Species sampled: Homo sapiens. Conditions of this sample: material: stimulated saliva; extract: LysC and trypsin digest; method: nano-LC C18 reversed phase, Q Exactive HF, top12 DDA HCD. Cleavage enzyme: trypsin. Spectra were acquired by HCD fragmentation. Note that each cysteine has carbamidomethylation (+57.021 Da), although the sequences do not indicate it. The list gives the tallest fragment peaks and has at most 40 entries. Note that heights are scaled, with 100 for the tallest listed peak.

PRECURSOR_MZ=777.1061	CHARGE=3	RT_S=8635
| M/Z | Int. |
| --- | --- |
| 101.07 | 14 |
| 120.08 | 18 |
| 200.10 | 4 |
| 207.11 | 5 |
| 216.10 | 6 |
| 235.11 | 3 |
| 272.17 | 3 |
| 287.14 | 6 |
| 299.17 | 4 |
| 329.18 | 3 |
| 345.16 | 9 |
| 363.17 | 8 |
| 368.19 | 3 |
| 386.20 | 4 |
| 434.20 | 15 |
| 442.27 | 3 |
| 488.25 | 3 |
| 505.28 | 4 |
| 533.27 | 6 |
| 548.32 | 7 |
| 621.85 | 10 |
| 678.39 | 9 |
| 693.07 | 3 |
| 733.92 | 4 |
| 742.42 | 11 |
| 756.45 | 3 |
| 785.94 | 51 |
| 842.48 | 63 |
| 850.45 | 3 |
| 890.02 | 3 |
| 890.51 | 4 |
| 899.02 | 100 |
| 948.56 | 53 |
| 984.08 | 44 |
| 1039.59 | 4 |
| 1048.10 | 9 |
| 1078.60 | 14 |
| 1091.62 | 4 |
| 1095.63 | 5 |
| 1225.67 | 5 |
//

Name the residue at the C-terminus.
Arginine, written R.

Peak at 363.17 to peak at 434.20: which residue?
A residue mass of 71.04, that of alanine (A), matches the observed gap of 71.03.

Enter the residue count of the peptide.
Length: 20 residues.

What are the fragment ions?
mz,ion
101.07,immonium Q
120.08,immonium F
200.10,int QA
207.11,a2
216.10,int SQ
235.11,b2
272.17,y2
287.14,int SQA
299.17,int QAV
329.18,int LSQ
345.16,b3-H2O
363.17,b3
386.20,int SQAV
434.20,b4
442.27,int ILSQ
505.28,a5
533.27,b5
548.32,y9(2+)
621.85,y10(2+)
678.39,y11(2+)
733.92,y12-NH3(2+)
742.42,y12(2+)
756.45,y6
785.94,y13(2+)
842.48,y14(2+)
890.02,y15-H2O(2+)
890.51,y15-NH3(2+)
899.02,y15(2+)
948.56,y16(2+)
984.08,y17(2+)
1039.59,y18-NH3(2+)
1048.10,y18(2+)
1078.60,y9-NH3
1091.62,y19(2+)
1095.63,y9
1225.67,y10-NH3

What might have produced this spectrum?
FSQAVILSQLFPLESIRQPR
ID confidence: 99%

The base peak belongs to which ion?
That peak, m/z 899.02, is y15(2+): the last 15 residues (ILSQLFPLESIRQPR), charge 2+.

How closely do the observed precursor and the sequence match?
By calculation the m/z is 777.1057, which means an error of +0.5 ppm.

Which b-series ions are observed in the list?
b2, b3, b4 and b5.